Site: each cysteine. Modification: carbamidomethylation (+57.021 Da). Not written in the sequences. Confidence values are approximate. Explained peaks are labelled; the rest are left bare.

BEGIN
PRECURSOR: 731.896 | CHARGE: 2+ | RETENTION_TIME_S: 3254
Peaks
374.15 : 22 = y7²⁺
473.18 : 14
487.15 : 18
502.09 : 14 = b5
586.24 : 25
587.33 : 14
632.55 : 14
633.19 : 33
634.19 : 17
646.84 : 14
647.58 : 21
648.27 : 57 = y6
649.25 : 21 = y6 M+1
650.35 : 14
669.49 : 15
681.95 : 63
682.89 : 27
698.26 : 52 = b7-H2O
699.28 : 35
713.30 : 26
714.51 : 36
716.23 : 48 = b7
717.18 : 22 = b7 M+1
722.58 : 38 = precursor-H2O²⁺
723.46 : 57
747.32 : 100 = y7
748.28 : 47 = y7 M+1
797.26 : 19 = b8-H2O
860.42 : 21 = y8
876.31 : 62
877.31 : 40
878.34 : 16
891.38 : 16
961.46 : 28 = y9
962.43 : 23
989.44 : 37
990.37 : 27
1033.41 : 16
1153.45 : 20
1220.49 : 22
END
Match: GPEFATIVN[+0.9840]SVTVK
Assignment confidence: tentative, 50%
Neutral mass: 1461.777 Da

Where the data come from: The digest was prepared with trypsin. The fragments were produced by CID. Fragment tolerance: 0.5 m/z.